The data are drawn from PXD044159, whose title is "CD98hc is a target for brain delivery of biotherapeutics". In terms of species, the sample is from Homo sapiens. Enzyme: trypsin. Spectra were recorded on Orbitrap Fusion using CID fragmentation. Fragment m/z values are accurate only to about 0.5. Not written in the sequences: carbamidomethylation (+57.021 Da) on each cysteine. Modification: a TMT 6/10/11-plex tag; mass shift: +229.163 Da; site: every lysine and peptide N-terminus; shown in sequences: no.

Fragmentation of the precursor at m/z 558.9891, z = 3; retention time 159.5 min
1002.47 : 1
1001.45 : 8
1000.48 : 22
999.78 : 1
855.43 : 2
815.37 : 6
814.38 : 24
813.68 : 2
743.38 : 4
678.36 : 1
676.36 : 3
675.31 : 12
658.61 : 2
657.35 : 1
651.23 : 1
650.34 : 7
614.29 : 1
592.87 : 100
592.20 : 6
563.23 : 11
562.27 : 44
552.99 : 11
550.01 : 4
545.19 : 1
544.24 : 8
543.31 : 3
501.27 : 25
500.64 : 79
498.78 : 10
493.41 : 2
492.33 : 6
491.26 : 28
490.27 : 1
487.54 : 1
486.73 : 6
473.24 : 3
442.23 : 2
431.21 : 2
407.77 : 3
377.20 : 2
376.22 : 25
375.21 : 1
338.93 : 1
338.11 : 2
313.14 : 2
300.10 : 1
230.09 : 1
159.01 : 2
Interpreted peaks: imm. W = 159.01; y4(2+) = 338.11; y1 = 376.22; y1 iso1 = 377.20; b6(2+) = 407.77; y5(2+) = 431.21; y2-H2O = 473.24; y2 = 491.26; y2 iso1 = 492.33; b7(2+) = 500.64; y3-H2O = 544.24; y3-H2O iso1 = 545.19; prec-H2O(3+) = 552.99; y3 = 562.27; y3 iso1 = 563.23; b9(2+) = 592.87; b10(2+) = 650.34; y4 = 675.31; y4 iso1 = 676.36; b5 = 743.38; b6 = 814.38; b6 iso1 = 815.37; b7 = 1000.48; b7 iso1 = 1001.45
Best hit: ADVVEAWIADK, probability 0.99
Modified residues: only the fixed ones; Mass error: +3.6 ppm; Explained intensity: 84%; Backbone bonds with an ion: 6 of 10; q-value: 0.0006; Protein match: Spectrin alpha chain, erythrocytic 1 (SPTA1, P02549); Observed mass: 1673.945 Da; Stretches of unproven order: A1-E5